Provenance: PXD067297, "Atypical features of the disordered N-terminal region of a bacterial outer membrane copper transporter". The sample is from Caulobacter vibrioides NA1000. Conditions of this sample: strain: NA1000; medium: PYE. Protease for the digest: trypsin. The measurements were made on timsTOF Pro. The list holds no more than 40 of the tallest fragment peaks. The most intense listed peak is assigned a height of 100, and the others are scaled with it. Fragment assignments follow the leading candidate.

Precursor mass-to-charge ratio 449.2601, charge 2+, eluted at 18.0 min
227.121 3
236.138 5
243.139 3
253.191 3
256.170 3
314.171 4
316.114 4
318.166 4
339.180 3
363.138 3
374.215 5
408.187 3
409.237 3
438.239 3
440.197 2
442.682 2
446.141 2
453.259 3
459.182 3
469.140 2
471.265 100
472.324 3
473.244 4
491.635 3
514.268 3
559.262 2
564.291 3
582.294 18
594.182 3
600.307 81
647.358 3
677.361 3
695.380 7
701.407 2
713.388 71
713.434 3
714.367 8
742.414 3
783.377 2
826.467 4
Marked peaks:
ion	m/z
y(3)+ +QAR	374.22
y(4)+ +P	471.27
y(4)++	236.14
y(5)+ +E	600.31
y(6)+ +I	713.39
y(7)+ +L	826.47
y(5)-H2O+	582.29
y(6)-H2O+	695.38
b(4)-H2O+	409.24
Sequences that fit:
1. ALIEPQAR (firm)
Mods: none
Matched intensity: 76%
Backbone bonds with an ion: 5 of 7
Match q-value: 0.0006
Source protein: 2-oxoacid ferredoxin oxidoreductase Vor (vor, A0A0H3CCR2)
Residues: 347-354
Organism: Caulobacter vibrioides
Neutral mass: 896.506 Da